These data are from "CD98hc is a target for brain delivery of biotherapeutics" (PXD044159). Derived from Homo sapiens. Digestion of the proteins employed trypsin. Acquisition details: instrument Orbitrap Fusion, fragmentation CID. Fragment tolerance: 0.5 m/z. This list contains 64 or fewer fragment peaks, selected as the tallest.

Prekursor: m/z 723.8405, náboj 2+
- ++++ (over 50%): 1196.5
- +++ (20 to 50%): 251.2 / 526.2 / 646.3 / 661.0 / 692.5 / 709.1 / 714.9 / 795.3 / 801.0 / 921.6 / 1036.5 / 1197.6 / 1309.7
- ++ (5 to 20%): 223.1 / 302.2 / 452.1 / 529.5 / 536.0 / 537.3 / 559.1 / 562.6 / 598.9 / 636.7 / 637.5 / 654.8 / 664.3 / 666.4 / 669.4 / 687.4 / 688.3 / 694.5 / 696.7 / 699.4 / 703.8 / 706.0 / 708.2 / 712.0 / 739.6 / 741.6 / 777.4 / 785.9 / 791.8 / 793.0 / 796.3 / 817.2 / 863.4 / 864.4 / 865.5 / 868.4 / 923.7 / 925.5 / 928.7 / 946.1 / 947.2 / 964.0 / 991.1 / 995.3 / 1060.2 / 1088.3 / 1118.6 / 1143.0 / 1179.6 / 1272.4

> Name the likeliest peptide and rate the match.
1) HLC[Carbamidomethyl]DQFSAEIAR, probability 99%

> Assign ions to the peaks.
y5 (559.1) | y6 (646.3) | y8 (921.6) | y9 (1036.5) | y10 (1196.5) | y10^2 (598.9) | y11 (1309.7) | b2 (251.2) | b4 (526.2) | b9 (1088.3) | b11 (1272.4) | a2 (223.1) | parent-H2O^2 (714.9) | y10 M+1 (1197.6)